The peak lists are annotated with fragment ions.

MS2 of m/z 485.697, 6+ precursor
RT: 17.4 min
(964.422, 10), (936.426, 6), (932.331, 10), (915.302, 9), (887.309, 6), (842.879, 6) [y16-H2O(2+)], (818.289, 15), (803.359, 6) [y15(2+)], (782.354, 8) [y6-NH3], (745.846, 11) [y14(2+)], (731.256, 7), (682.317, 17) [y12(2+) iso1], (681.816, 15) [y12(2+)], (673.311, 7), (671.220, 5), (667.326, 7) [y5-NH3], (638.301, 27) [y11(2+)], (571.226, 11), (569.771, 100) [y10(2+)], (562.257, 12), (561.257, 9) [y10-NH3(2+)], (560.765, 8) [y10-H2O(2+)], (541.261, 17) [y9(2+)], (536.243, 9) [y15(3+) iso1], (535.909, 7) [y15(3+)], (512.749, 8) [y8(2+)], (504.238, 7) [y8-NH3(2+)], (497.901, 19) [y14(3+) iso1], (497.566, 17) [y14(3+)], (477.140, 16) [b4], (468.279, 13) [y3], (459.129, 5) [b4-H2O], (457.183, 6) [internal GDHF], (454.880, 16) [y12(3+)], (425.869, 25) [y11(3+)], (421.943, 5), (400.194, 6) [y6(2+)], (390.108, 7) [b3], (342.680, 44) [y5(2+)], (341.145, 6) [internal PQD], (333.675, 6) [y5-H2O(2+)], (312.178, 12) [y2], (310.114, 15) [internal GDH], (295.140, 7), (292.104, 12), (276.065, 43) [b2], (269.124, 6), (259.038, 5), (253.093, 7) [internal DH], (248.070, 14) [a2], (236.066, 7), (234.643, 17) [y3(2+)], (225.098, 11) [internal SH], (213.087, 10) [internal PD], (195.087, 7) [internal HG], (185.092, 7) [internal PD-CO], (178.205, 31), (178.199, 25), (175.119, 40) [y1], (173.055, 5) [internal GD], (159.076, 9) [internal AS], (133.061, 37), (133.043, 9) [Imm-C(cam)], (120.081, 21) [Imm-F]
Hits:
  DC(cam)NSC(cam)GDHFNPDGASHGGPQDTDRHR: 99%
Calculated monoisotopic mass: 2908.1386 Da | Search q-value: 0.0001 | Source protein: Copper chaperone for superoxide dismutase (Ccs, Q9WU84) | Organism: Mus musculus | Precursor neutral mass: 2908.138 Da | Order not fixed by the main ion series: D1-C2, C5-P11, G13-A14, P19-Q20, T22-D23

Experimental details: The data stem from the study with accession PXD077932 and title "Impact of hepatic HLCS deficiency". Taxon: Mus musculus. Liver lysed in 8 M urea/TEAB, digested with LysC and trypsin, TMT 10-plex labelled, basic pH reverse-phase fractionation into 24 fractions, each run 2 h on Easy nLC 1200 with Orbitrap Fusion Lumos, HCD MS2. Recorded for this sample: run type: fraction series; material: liver; genotype: Hlcs floxed; time: 24 h fasted; tmt mix: eGFP-injected control and iCre-injected Hlcs liver knockout; fraction: 6. Protease for the digest: trypsin. These are HCD spectra acquired on Orbitrap Fusion Lumos.